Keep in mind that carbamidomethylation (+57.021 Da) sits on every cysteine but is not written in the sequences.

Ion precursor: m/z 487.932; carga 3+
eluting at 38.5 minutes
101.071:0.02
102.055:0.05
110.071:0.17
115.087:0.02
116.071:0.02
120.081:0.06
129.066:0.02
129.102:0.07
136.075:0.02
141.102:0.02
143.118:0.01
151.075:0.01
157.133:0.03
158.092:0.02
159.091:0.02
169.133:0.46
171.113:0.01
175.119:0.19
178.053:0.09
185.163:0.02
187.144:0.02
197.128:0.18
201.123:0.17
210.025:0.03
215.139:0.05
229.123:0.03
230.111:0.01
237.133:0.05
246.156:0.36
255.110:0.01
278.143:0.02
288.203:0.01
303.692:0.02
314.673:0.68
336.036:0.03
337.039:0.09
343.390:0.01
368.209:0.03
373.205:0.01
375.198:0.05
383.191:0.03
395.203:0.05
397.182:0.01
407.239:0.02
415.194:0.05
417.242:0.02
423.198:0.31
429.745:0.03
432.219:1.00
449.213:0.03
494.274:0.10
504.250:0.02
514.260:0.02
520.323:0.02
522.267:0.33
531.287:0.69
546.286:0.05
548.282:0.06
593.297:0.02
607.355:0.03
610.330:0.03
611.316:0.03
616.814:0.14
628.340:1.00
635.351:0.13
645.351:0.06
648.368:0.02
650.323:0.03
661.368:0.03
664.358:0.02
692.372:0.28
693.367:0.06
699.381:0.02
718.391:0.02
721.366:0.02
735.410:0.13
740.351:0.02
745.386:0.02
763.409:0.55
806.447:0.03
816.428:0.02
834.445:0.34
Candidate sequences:
1) DGLHVLGAAPVGEAR - almost certain
Molecular formula: C63H104N20O20
Backbone bonds with an ion: 11 of 14
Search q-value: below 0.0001
Organism: Amycolatopsis mediterranei
Measured neutral mass: 1460.774 Da
Peaks accounted for:
ion	m/z
int(GA-CO)	101.071
imm E	102.055
imm H	110.071
int(GA)	129.066
int(GL-CO)	143.118
y1-NH3	158.092
int(PV-CO)	169.133
int(GL)	171.113
y1	175.119
int(PV)	197.128
int(HV)	237.133
y2	246.156
y6++	314.673
b8-H2O++	373.205
y3	375.198
int(PVGE)	383.191
a4	395.203
int(GLHV)	407.239
y4-NH3	415.194
b4	423.198
y4	432.219
a5	494.274
b5-H2O	504.250
y5-NH3	514.260
b5	522.267
y5	531.287
a6	607.355
y6-H2O	610.330
y6-NH3	611.316
y6	628.340
b6	635.351
b7	692.372
y7	699.381
a8	735.410
b8	763.409
a9	806.447
b9-H2O	816.428
b9	834.445

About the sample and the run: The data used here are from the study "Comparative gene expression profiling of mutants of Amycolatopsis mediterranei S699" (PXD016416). Derived from Amycolatopsis mediterranei S699. Recorded for this sample: material: cells. Digestion: trypsin. The instrument used was Q Exactive.